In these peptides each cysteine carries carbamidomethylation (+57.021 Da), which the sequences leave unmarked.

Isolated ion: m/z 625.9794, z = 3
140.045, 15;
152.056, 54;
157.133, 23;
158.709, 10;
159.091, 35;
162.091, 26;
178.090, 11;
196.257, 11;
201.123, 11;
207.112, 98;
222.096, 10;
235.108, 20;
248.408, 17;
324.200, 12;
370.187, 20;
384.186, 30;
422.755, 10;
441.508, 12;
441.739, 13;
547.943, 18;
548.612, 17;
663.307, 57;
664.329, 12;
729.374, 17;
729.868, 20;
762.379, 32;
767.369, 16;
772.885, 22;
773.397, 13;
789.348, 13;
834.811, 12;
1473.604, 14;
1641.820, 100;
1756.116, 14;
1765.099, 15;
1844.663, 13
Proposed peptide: FSPSN(+0.98)RDPVIVSAGWDK
Certainty: moderate, 75%
Lower-ranked matches: other (very weak, 25%)
Observed mass: 1874.916 Da
Ion assignments: y6 at 663.307, y7 at 762.379, y13^2+ at 729.374, y14^2+ at 772.885, y15 at 1641.820, y15^3+ at 547.943, b2 at 235.108, a2 at 207.112, immonium W at 159.091

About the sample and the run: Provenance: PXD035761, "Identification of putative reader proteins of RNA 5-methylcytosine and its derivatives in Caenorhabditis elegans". Sampled organism(s): Caenorhabditis elegans. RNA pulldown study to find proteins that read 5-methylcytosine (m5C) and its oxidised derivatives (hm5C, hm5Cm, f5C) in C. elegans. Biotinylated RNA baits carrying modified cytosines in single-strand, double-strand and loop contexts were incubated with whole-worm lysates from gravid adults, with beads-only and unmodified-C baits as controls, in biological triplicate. Conditions of this sample: material: whole worm lysate, RNA bait pulldown; time: gravid adult; medium: NGM plates with E. coli HB101. Cleaved with trypsin. Analysis was carried out on Q Exactive. Note that fragments of known charge are reported as if singly charged.